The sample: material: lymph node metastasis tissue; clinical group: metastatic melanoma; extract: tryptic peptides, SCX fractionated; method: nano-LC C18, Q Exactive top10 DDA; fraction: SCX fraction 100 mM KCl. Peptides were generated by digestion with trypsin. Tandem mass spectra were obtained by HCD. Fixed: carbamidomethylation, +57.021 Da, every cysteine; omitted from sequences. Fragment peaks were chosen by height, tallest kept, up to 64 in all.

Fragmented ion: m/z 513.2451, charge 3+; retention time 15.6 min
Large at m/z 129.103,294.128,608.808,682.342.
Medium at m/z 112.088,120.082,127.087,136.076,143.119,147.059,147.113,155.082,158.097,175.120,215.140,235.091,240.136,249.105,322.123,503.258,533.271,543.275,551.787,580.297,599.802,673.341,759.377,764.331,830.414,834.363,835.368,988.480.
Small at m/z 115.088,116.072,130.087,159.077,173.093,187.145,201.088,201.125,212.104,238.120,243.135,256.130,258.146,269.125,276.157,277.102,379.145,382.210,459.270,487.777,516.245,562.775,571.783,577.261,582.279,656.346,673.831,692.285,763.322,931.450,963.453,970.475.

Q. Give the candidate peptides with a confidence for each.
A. (carb)-MFGGPGTASRPSSSR (99%)

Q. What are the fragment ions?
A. imm. R-NH3 = 112.088; imm. F = 120.082; internal-GP-CO = 127.087; a1 = 147.059; internal-GP = 155.082; internal-GT = 159.077; internal-TA = 173.093; y1 = 175.120; internal-GGP = 212.104; internal-PGT-H2O = 238.120; internal-PGT = 256.130; internal-GGPG = 269.125; a2 = 294.128; b2 = 322.123; b3 = 379.145; y10^2 = 503.258; y5-NH3 = 516.245; y5 = 533.271; y11-NH3^2 = 543.275; y11^2 = 551.787; y12-NH3^2 = 571.783; y12^2 = 580.297; y13-H2O^2 = 599.802; y13^2 = 608.808; y14-H2O^2 = 673.341; y14-NH3^2 = 673.831; y14^2 = 682.342; y7-NH3 = 759.377; y8-NH3 = 830.414; y10-NH3 = 988.480

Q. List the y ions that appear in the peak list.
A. y1, y5, y10, y11, y12, y13 and y14.

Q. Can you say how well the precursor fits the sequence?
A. Referenced to the computed m/z of 513.2441, the error is +2.0 ppm.

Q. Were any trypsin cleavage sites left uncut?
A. No, none.